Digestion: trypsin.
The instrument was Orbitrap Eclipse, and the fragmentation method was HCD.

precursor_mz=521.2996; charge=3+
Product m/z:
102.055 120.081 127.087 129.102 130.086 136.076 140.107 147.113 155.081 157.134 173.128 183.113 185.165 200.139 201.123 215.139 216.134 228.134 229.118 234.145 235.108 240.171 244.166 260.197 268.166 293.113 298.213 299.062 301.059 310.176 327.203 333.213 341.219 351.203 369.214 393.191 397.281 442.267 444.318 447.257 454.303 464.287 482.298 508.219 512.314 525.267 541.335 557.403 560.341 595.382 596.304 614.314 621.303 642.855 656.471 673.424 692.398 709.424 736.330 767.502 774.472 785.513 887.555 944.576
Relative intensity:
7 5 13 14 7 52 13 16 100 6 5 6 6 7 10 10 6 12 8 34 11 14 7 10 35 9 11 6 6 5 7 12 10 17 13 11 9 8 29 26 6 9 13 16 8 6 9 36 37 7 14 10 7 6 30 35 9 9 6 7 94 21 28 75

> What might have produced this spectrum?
{"QVVESAYEVIK(+56.03)LK": 0.90}

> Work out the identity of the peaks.
136.076 (immonium Y), 557.403 (y4), 656.471 (y5), 444.318 (y3), 785.513 (y6), 147.113 (y1), 129.102 (y1-H2O), 596.304 (b6-H2O), 228.134 (b2), 614.314 (b6), 260.197 (y2), 397.281 (int VIK(+56.03)), 102.055 (immonium E), 327.203 (b3), 130.086 (y1-NH3), 200.139 (a2), 767.502 (y6-H2O), 525.267 (b5-H2O), 310.176 (b3-NH3)